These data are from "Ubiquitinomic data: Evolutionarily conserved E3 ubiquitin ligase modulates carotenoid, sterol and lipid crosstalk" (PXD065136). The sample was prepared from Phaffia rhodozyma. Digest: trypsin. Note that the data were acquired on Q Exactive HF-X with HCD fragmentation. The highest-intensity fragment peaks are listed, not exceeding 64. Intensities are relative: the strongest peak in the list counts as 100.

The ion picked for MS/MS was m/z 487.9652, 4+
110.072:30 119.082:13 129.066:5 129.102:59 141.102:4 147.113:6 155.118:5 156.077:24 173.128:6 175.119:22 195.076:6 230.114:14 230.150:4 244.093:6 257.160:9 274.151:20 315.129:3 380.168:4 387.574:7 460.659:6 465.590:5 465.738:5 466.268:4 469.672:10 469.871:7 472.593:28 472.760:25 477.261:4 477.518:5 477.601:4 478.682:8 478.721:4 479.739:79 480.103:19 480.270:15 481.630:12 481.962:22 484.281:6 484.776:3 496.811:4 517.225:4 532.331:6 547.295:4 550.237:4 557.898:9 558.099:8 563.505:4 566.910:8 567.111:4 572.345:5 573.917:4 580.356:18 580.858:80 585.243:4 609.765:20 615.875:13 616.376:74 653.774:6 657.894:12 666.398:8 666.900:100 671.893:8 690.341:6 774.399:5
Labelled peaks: 156.077 y1 +H, 380.168 y3 +SH, 517.225 y4 +H, 585.243 y10++, 653.774 y11++ +H, 550.237 y15+++, 573.917 y16+++ +A, 230.114 b2 +TQ, 110.072 immonium H
Best hit: TQAGDAVHNHGDTQHSHH (0.75)
Precursor neutral mass: 1947.832 Da